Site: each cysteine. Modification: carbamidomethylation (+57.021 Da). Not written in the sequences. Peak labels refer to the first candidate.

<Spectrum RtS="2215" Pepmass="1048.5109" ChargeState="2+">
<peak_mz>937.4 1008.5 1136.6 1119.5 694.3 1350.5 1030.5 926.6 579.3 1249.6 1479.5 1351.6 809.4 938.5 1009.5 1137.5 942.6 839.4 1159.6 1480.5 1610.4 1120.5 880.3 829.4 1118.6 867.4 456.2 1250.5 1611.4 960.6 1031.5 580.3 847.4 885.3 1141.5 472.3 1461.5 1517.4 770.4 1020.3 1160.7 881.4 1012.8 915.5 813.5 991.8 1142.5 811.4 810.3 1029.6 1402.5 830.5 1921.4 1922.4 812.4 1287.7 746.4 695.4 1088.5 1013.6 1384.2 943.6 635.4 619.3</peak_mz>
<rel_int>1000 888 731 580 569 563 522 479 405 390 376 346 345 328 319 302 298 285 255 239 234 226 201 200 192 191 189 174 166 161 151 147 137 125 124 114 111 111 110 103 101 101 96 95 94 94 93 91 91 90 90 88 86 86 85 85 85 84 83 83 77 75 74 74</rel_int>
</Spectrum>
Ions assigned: 579.3: y4; 694.3: y5 +D; 809.4: y6 +D; 880.3: y7 +A; 937.4: y8 +G; 1008.5: y9 +A; 1136.6: y10 +Q; 1249.6: y11 +I; 1350.5: y12 +T; 1479.5: y13 +E; 926.6: y16²⁺ +LQM; 746.4: b6; 847.4: b7 +T; 960.6: b8 +I; 1088.5: b9 +Q; 1159.6: b10 +A; 1287.7: b12 +GA; 1402.5: b13 +D; 1118.6: y10-H2O; 1119.5: y10-NH3; 829.4: b7-H2O; 1141.5: b10-H2O; 580.3: y4 isotope; 695.4: y5 isotope; 810.3: y6 isotope; 830.5: b7-H2O isotope; 881.4: y7 isotope; 938.5: y8 isotope; 1009.5: y9 isotope; 1120.5: y10-NH3 isotope; 1137.5: y10 isotope; 1160.7: b10 isotope; 1250.5: y11 isotope; 1351.6: y12 isotope; 1480.5: y13 isotope
Hits:
1. LMLQMETIQAGADDFKER (prob. 99%)
PTMs: none
Chemical formula: C89H146N24O30S2
Monoisotopic mass: 2095.0078 Da
Precursor mass error: -0.3 ppm
Bond coverage: 11 of 17
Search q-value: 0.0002
Taxon: Rattus norvegicus
Precursor neutral mass: 2095.007 Da

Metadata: The specimen is from Rattus norvegicus. Sample conditions: strain: Brown Norway; material: retina. enzyme=trypsin. Mass spectrometer: LTQ Orbitrap Velos. Fragments were measured at unit resolution, so match them within 0.5 m/z.